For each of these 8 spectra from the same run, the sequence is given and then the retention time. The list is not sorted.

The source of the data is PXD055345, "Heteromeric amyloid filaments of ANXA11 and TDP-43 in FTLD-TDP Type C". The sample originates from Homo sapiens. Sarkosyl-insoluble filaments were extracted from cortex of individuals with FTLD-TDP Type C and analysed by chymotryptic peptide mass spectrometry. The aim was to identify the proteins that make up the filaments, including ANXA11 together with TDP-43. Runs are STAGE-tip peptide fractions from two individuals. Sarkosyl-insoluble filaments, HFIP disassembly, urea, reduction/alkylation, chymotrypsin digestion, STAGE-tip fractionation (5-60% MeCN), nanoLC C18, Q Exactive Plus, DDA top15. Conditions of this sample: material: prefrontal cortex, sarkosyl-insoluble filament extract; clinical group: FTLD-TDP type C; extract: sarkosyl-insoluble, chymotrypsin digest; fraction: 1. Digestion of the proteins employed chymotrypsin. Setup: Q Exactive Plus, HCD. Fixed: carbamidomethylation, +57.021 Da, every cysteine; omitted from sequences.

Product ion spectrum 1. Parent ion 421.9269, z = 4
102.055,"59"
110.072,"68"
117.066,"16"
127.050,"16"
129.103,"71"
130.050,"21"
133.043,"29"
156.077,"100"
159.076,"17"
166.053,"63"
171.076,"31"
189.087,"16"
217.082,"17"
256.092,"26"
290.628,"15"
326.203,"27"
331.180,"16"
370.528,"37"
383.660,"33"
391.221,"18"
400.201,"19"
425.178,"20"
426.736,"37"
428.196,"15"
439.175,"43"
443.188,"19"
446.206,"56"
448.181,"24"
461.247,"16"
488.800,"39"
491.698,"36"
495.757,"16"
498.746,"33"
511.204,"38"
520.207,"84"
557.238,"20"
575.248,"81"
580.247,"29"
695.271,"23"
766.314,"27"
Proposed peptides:
- KMADEAGSEADHEGTH: near certain, 99%
What each peak is: {"156.077": "y1", "520.207": "y10++", "575.248": "b5", "110.072": "Imm-H", "102.055": "Imm-E", "446.206": "b4", "439.175": "y8-H2O++", "511.204": "y10-H2O++", "491.698": "y9++", "383.660": "y7++", "580.247": "y5", "766.314": "y7", "448.181": "y8++", "695.271": "y6", "557.238": "b5-H2O", "425.178": "y4-H2O", "443.188": "y4", "159.076": "int GT", "217.082": "int SE", "189.087": "int SE-CO", "331.180": "b3", "290.628": "y5++", "428.196": "b4-H2O"}
Eluted at 12.8 min

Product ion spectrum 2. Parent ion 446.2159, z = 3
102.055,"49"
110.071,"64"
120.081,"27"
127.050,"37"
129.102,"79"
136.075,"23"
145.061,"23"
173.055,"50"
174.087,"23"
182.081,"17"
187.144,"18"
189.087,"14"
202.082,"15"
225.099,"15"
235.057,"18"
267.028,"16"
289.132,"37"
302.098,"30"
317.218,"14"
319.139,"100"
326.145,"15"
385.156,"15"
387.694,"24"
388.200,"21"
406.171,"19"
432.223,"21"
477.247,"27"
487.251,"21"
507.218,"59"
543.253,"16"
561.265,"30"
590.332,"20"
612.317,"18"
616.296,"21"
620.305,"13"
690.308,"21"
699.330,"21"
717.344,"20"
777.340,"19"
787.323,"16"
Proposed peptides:
- KTGEAETITSHY: near certain, 99%
What each peak is: {"319.139": "y2", "110.071": "Imm-H", "507.218": "y4", "102.055": "Imm-E", "136.075": "Imm-Y", "487.251": "b5", "616.296": "b6", "699.330": "b7-H2O", "717.344": "b7", "406.171": "y3", "182.081": "y1", "326.145": "int TSH", "620.305": "y5"}
Eluted at 27.8 min

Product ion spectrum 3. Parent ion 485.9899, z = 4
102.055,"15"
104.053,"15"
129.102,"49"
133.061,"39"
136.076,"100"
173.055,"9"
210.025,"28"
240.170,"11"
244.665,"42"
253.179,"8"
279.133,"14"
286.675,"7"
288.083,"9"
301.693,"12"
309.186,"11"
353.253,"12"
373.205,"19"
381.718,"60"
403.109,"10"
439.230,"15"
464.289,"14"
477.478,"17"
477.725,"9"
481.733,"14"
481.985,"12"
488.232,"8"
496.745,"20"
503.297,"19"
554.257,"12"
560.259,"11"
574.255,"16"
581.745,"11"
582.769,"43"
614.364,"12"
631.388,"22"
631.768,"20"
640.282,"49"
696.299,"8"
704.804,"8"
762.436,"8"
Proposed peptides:
- KKIYEDGDDDMKRTIN: near certain, 99%
What each peak is: {"136.076": "Imm-Y", "381.718": "y6++", "640.282": "y11++", "129.102": "b2++", "582.769": "y10++", "133.061": "y1", "631.388": "y5", "496.745": "y8++", "631.768": "y11-NH3++", "373.205": "y6-NH3++", "503.297": "y4", "574.255": "y10-NH3++", "102.055": "Imm-E", "104.053": "Imm-M", "439.230": "y7++", "481.733": "precursor-NH3++++", "353.253": "b3-NH3", "554.257": "y9++", "481.985": "precursor-NH3++++ isotope", "614.364": "y5-NH3", "240.170": "b2-NH3", "581.745": "b10-NH3++", "403.109": "int DGDD", "173.055": "int DG", "288.083": "int DGD", "488.232": "y8-NH3++", "704.804": "y12++", "762.436": "y6"}
Eluted at 27.8 min

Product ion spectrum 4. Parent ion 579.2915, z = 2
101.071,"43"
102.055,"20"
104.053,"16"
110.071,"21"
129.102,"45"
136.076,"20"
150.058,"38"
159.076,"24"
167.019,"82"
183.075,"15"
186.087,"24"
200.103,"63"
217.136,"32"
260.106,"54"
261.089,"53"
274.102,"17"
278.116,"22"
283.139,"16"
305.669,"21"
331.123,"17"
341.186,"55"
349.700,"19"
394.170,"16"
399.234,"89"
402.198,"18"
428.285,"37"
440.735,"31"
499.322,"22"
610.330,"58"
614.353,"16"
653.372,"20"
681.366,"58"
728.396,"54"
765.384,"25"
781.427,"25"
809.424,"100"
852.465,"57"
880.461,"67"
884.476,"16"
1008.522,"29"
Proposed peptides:
- RLEPNAQAQM: near certain, 99%
What each peak is: {"809.424": "b7", "399.234": "b3", "880.461": "b8", "200.103": "int AQ", "681.366": "b6", "610.330": "b5", "852.465": "a8", "341.186": "b6++", "260.106": "y2-H2O", "261.089": "y2-NH3", "101.071": "Imm-Q", "150.058": "y1", "440.735": "b8++", "1008.522": "b9", "781.427": "a7", "186.087": "int NA", "278.116": "y2", "305.669": "b5++", "653.372": "a6", "102.055": "Imm-E", "104.053": "Imm-M", "283.139": "int PNA"}
Eluted at 30.9 min

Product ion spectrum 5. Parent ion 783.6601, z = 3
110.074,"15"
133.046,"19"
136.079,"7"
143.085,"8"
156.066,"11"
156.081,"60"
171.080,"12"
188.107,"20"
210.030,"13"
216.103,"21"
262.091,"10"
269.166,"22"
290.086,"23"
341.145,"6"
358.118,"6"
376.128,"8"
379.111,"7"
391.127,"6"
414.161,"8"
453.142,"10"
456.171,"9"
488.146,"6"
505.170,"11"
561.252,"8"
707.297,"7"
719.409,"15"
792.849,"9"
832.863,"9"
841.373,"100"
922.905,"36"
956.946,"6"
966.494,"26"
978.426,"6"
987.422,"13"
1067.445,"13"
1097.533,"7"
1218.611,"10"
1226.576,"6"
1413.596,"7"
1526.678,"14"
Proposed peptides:
- NTCEYPNEDEMPNRCGIIH: near certain, 99%
What each peak is: {"841.373": "y14++", "922.905": "y15++", "966.494": "y8", "987.422": "y16++", "1067.445": "y17++", "505.170": "b4", "453.142": "int CEY", "792.849": "y13++", "832.863": "y14-NH3++", "456.171": "int PNED", "376.128": "b3", "1097.533": "y9", "391.127": "int TCE", "488.146": "b4-NH3", "978.426": "y16-H2O++", "358.118": "b3-H2O", "341.145": "int PNE", "1226.576": "y10"}
Eluted at 57.2 min

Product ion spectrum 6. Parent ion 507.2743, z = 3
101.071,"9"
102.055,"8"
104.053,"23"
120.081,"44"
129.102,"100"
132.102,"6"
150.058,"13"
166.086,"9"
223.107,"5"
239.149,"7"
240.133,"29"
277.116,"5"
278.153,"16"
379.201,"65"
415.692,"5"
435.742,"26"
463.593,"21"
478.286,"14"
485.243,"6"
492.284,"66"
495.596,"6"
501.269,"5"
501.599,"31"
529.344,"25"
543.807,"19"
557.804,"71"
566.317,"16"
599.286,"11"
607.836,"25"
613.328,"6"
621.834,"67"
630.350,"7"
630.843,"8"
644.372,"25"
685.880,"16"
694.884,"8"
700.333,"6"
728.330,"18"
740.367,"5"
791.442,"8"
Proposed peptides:
- ERRVTDIIMQKM: near certain, 99%
What each peak is: {"557.804": "b9++", "621.834": "b10++", "492.284": "b8++", "379.201": "b6++", "501.599": "precursor-NH3+++", "435.742": "b7++", "104.053": "Imm-M", "278.153": "y2", "685.880": "b11++", "150.058": "y1", "101.071": "Imm-Q", "102.055": "a1", "740.367": "b6-NH3", "501.269": "precursor-H2O+++"}
Eluted at 67.1 min

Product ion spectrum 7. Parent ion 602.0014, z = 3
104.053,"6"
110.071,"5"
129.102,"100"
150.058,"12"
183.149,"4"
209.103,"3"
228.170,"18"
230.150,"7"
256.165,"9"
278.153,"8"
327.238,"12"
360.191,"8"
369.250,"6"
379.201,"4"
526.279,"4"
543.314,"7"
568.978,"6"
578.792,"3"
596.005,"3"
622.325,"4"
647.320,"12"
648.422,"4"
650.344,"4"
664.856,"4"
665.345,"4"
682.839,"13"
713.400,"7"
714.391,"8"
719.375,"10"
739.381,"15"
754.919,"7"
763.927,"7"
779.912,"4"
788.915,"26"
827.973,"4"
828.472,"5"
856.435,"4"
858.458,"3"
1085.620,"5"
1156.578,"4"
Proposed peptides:
- VKVIAHGKDHPTAATKM: near certain, 99%
What each peak is: {"788.915": "y15++", "228.170": "b2", "739.381": "y14++", "682.839": "y13++", "647.320": "y12++", "150.058": "y1", "327.238": "b3", "719.375": "y7", "278.153": "y2", "360.191": "y7++", "763.927": "b15++", "543.314": "b10++", "754.919": "b15-H2O++", "230.150": "int TK", "713.400": "b14++", "568.978": "y16+++", "104.053": "Imm-M", "110.071": "Imm-H", "1085.620": "b10", "828.472": "b16++ isotope", "526.279": "y15+++", "779.912": "y15-H2O++", "648.422": "b6", "622.325": "y6", "379.201": "y3", "856.435": "y8", "827.973": "b16++", "1156.578": "y11", "578.792": "y11++", "209.103": "int AH"}
Eluted at 15.7 min

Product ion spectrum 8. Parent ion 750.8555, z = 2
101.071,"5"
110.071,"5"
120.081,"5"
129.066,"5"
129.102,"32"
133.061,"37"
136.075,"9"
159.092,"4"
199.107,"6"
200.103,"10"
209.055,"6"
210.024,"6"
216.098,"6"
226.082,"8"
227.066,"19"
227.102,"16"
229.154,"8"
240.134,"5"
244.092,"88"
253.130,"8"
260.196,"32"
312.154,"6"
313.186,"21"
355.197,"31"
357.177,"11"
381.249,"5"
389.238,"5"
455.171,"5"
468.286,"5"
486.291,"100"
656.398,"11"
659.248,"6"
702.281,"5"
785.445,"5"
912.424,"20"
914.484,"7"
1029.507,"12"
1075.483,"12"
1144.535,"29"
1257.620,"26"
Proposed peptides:
- DQLDDEEGLPEKL: near certain, 99%
What each peak is: {"486.291": "y4", "244.092": "b2", "260.196": "y2", "355.197": "int PEK", "1144.535": "y10", "1257.620": "y11", "227.066": "b2-NH3", "227.102": "int PE", "1029.507": "y9", "656.398": "y6", "357.177": "b3", "226.082": "b2-H2O", "914.484": "y8", "216.098": "a2", "199.107": "int PE-CO", "389.238": "y3", "785.445": "y7", "101.071": "Imm-Q", "468.286": "y4-H2O"}
Eluted at 76.1 min